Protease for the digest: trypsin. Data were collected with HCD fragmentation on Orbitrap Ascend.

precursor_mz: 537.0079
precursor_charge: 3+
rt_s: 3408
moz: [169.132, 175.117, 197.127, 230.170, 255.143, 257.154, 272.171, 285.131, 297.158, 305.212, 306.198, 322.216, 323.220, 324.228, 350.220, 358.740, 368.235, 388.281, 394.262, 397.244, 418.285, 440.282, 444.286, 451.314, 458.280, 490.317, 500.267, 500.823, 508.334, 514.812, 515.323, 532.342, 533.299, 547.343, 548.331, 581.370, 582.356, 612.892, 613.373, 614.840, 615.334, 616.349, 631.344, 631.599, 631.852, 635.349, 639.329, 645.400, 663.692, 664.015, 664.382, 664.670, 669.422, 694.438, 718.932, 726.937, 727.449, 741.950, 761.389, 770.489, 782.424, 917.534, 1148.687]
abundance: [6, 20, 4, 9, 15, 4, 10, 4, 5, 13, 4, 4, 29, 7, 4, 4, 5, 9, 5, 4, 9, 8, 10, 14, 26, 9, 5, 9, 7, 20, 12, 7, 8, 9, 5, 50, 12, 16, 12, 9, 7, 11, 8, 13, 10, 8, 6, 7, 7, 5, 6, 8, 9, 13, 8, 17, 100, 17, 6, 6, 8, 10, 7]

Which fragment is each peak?
175.117 y1 +R; 272.171 y2 +P; 581.370 y5 +PVL; 1148.687 y11; 532.342 b2 +[TMTpro]-RA; 323.220 b3^2 +L; 358.740 b4^2 +A; 394.262 b5^2 +A; 458.280 b6^2 +Q; 612.892 b9^2 +LPV; 669.422 b10^2 +L; 255.143 y2-NH3; 368.235 y3-NH3; 515.323 b2-NH3; 350.220 b4-NH3^2; 770.489 b5-NH3; 305.212 whole tag

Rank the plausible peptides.
[TMTpro]-RALAAQLPVLPR
How sure: secure, 99%

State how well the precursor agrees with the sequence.
Error -8.8 ppm vs. calculated m/z 537.0126.